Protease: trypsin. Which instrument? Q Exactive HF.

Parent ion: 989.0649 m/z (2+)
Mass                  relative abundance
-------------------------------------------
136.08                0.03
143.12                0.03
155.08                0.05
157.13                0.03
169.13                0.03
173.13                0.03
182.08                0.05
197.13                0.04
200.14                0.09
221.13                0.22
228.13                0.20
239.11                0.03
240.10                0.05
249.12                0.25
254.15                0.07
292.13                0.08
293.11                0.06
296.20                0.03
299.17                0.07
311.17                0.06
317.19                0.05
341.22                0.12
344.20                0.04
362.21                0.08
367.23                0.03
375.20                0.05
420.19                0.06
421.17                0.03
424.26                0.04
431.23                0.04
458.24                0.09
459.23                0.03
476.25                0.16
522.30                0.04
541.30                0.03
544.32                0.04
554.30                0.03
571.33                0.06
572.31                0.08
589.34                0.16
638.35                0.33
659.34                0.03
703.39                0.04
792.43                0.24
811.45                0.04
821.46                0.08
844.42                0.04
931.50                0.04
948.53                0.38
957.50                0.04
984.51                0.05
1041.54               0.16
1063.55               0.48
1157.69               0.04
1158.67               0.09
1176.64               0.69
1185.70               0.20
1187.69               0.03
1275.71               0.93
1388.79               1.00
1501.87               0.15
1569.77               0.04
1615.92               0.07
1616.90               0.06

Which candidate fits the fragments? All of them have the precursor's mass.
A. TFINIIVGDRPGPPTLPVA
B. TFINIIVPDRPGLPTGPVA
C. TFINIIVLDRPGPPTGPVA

The answer is C, TFINIIVLDRPGPPTGPVA.

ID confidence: confident
Explained peaks: 155.08 [int(PG)]; 169.13 [int(PV-CO)]; 197.13 [int(PV)]; 200.14 [int(IN-CO)]; 221.13 [a2]; 228.13 [int(IN)]; 249.12 [b2]; 254.15 [int(GPV)]; 341.22 [int(INI)]; 344.20 [b3-H2O]; 362.21 [b3]; 375.20 [int(FIN)]; 458.24 [b4-H2O]; 476.25 [b4]; 541.30 [y6]; 571.33 [b5-H2O]; 572.31 [b5-NH3]; 589.34 [b5]; 638.35 [y7]; 792.43 [y9]; 931.50 [y10-NH3]; 948.53 [y10]; 1063.55 [y11]; 1176.64 [y12]; 1185.70 [b10]; 1275.71 [y13]; 1388.79 [y14]; 1501.87 [y15]; 1615.92 [y16]